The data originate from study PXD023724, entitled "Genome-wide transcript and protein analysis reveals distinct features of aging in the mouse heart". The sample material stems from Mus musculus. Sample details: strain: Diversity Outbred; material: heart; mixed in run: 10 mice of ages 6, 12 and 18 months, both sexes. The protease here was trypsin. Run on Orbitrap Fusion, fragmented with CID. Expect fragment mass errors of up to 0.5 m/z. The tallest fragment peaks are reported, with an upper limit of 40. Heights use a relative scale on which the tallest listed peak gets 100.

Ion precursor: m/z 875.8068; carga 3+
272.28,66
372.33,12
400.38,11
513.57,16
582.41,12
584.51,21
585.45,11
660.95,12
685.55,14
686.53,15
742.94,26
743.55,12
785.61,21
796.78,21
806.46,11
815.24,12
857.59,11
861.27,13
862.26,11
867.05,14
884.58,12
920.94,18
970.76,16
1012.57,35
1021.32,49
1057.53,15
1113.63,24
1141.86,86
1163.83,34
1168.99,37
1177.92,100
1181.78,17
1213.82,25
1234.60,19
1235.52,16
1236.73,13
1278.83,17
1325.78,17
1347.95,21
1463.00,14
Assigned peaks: y2 (272.28), a2 (372.33), b2 (400.38), b3 (513.57), b9^2 or y11-H2O^2 (582.41), b4 (584.51), y5 (585.45), b5 (685.55), y6 (686.53), y7 or a6 (785.61), b14^2 (815.24), y8 (884.58), b17^2 (970.76), b18^2 (1021.32), b9 (1163.83), b21-H2O^2 (1168.99), b21^2 (1177.92), y11 (1181.78), y12 (1278.83), b11 (1347.95), y14 (1463.00)
Best match: [TMT6plex]-GLLATQQAEPSPPSIVVTPSEPR, carrying a sodium ion in place of a proton (+21.982 Da) at an undetermined site (confidence 90%)